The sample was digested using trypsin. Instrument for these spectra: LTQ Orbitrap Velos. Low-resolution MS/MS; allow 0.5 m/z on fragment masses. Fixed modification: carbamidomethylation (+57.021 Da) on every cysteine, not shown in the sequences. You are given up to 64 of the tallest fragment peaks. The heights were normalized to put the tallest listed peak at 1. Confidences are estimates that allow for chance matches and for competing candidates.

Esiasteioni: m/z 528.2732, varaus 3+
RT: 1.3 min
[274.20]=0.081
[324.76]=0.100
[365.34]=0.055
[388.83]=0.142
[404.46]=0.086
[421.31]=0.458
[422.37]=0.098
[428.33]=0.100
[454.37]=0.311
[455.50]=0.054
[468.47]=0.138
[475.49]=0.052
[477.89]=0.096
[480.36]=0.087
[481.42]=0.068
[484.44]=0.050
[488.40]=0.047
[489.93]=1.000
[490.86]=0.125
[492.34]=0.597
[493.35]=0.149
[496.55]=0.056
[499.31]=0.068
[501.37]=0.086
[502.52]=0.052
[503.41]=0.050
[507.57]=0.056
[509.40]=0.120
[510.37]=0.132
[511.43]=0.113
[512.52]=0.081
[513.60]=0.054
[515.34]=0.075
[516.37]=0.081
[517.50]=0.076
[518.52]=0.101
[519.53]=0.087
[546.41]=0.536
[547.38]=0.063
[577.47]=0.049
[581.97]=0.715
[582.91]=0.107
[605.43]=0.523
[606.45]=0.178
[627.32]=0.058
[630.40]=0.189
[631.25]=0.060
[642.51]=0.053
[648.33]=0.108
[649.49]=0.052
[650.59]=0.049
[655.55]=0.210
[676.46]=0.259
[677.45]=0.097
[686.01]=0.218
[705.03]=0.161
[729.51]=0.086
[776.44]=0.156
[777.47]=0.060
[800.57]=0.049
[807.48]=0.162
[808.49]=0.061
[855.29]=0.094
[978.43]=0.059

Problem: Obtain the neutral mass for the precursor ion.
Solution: It is 1581.798 Da, since (m/z − 1.00728) × 3 gives that value.

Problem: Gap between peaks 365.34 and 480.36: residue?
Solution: The step is 115.02; aspartate (D) has residue mass 115.03 and matches it.

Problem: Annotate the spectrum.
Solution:
ion	m/z
y2 +VR	274.20
y3 +F	421.31
y4 +A	492.34
y5 +L	605.43
y6 +A	676.46
y7 +M	807.48
y7++	404.46
y8++ +Q	468.47
b3 +HNL	365.34
b4 +D	480.36
b6 +PA	648.33
b6++	324.76
b7 +Q	776.44
b7++	388.83
b8++ +M	454.37
b9 +A	978.43
b9++	489.93
b10++ +L	546.41
b11++ +A	581.97
b12++ +F	655.55
b13++ +V	705.03
b6-H2O	630.40
y3 isotope	422.37
y4 isotope	493.35
y5 isotope	606.45
b6 isotope	649.49
y6 isotope	677.45
b7 isotope	777.47
y7 isotope	808.49

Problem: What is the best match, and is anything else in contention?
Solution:
#1 HNLDPAQMALAFVR: near certain, 99%

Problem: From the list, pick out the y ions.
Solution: y2, y3, y4, y5, y6, y7 and y8.